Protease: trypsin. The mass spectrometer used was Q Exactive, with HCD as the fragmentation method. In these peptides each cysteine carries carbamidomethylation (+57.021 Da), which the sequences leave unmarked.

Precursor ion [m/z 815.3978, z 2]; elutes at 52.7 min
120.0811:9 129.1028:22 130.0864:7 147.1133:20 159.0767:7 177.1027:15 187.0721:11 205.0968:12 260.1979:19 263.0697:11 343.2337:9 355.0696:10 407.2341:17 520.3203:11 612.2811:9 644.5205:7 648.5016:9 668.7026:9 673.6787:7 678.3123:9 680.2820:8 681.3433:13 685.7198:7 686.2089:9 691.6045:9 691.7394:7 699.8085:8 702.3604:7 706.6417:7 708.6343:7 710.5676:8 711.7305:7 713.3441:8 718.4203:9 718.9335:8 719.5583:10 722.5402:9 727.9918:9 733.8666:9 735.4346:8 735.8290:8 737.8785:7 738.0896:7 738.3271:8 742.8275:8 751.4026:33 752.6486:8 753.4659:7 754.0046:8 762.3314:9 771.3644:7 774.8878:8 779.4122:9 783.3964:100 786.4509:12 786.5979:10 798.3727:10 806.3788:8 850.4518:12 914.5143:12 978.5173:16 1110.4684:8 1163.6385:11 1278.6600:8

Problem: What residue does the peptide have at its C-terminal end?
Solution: Lysine (K)

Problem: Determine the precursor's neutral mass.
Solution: The m/z less the proton mass (1.00728), all multiplied by 2, is 1628.781 Da.

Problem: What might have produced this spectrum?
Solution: GFM[Oxidation]DGKQACVLM[Oxidation]IK
Estimated probability: 0.99

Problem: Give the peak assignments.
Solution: y1 = 147.11 | y2 = 260.20 | y3 = 407.23 | y4 = 520.32 | y6 = 779.41 | y7 = 850.45 | y8 = 978.52 | y10 = 1163.64 | y11 = 1278.66 | y12^2+ = 713.34 | b2 = 205.10 | b10 = 1110.47 | b11^2+ = 612.28 | y1-H2O = 129.10 | y1-NH3 = 130.09 | y3-CH4SO = 343.23 | y8-CH4SO = 914.51 | b7-H2O = 762.33 | a2 = 177.10 | prec-CH4SO^2+ = 783.40 | prec-H2O^2+ = 806.38 | imm. F = 120.08

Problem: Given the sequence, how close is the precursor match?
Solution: We calculate m/z 815.3935, so the error is +5.3 ppm.

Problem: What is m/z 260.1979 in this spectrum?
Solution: Ion y2 is the peak at m/z 260.1979: the last 2 residues (IK), charge 1+.

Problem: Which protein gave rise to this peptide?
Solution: Myosin-9 (MYH9, P35579, Homo sapiens), residues 732 to 745; the same sequence is also encoded elsewhere (other genes: 1).